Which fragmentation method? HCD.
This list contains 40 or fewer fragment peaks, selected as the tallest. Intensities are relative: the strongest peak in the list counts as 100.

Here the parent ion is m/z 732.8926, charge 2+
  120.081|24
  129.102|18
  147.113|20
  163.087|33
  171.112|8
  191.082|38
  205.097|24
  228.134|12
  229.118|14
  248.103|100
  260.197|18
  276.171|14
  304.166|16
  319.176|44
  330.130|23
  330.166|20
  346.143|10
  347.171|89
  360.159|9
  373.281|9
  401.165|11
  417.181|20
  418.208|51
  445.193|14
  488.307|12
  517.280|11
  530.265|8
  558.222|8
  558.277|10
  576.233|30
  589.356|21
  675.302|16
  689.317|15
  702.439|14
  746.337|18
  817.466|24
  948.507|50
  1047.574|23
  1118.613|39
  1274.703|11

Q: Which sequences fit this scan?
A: [Carbamyl]-FGVAVMDITDIIK (confidence 99%)

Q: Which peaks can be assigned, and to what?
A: 120.08 [immonium F], 129.10 [y1-H2O], 147.11 [y1], 163.09 [a1], 171.11 [int. VA], 191.08 [b1], 228.13 [int. GVA], 229.12 [int. DI], 248.10 [b2], 260.20 [y2], 319.18 [a3], 330.17 [int. DIT], 346.14 [int. VMD], 347.17 [b3], 360.16 [int. MDI], 373.28 [y3], 417.18 [int. AVMD], 418.21 [b4], 445.19 [int. DITD], 488.31 [y4], 517.28 [b5], 589.36 [y5], 702.44 [y6], 817.47 [y7], 948.51 [y8], 1047.57 [y9], 1118.61 [y10], 1274.70 [y12]

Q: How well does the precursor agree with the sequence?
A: The calculated m/z is 732.8920, so the error is +0.8 ppm.

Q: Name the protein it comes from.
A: Dedicator of cytokinesis protein 2 (DOCK2, Q92608), residues 323 to 335.

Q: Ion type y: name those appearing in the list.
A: y1, y2, y3, y4, y5, y6, y7, y8, y9, y10 and y12.